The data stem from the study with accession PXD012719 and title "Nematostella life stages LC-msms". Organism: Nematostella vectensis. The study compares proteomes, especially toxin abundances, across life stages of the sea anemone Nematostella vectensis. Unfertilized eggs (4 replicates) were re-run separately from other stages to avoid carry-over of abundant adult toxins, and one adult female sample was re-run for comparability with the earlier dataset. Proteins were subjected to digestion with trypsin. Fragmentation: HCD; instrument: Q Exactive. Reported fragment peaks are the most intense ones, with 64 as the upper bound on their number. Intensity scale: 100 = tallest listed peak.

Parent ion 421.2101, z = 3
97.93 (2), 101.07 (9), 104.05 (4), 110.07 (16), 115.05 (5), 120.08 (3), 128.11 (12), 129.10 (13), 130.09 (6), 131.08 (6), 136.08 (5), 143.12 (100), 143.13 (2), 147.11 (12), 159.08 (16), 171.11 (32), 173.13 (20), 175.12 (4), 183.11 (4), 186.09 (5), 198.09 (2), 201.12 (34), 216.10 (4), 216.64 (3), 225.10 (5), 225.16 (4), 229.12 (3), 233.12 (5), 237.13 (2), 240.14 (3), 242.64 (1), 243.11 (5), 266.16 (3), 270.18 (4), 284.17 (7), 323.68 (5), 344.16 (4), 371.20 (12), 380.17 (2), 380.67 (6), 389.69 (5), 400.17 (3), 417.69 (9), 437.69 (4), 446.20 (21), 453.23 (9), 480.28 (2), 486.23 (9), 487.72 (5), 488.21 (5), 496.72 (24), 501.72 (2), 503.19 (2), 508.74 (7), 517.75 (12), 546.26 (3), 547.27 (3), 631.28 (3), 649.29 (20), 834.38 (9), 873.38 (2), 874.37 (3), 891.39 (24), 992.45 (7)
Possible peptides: {"GLVTGGQYDSHK": "99%"}
Molecular formula: C54H84N16O19 | Theoretical neutral mass: 1260.6099 Da | Share of listed intensity explained: 84% | From protein: Peptidase C1A papain C-terminal domain-containing protein (NEMVEDRAFT_v1g191860, A7SNX0) | Protein's organism: Nematostella vectensis | Precursor neutral mass: 1260.608 Da | Order taken from the database: G1-L2, G6-Q7
Annotated peaks:
97.93 2 unknown
101.07 9 imm. Q
104.05 4 unknown
110.07 16 imm. H
115.05 5 internal-GG
120.08 3 unknown
128.11 12 unknown
129.10 13 y1-H2O
130.09 6 y1-NH3
131.08 6 internal-TG-CO
136.08 5 imm. Y
143.12 100 a2
143.13 2 unknown
147.11 12 y1
159.08 16 internal-TG
171.11 32 b2
173.13 20 internal-VT-CO
175.12 4 unknown
183.11 4 internal-VT-H2O
186.09 5 internal-GQ
198.09 2 internal-TGG-H2O
201.12 34 internal-VT
216.10 4 internal-TGG
216.64 3 unknown
225.10 5 internal-SH
225.16 4 unknown
229.12 3 unknown
233.12 5 unknown
237.13 2 unknown
240.14 3 unknown
242.64 1 unknown
243.11 5 internal-GGQ
266.16 3 y2-H2O
270.18 4 b3
284.17 7 y2
323.68 5 unknown
344.16 4 internal-TGGQ
371.20 12 y3
380.17 2 y6-H2O^2
380.67 6 y6-NH3^2
389.69 5 unknown
400.17 3 unknown
417.69 9 y7^2
437.69 4 y8-NH3^2
446.20 21 y8^2
453.23 9 unknown
480.28 2 unknown
486.23 9 y4
487.72 5 y9-H2O^2
488.21 5 y9-NH3^2
496.72 24 y9^2
501.72 2 unknown
503.19 2 internal-YDSH
508.74 7 unknown
517.75 12 unknown
546.26 3 y10^2
547.27 3 unknown
631.28 3 y5-H2O
649.29 20 y5
834.38 9 y7
873.38 2 y8-H2O
874.37 3 y8-NH3
891.39 24 y8
992.45 7 y9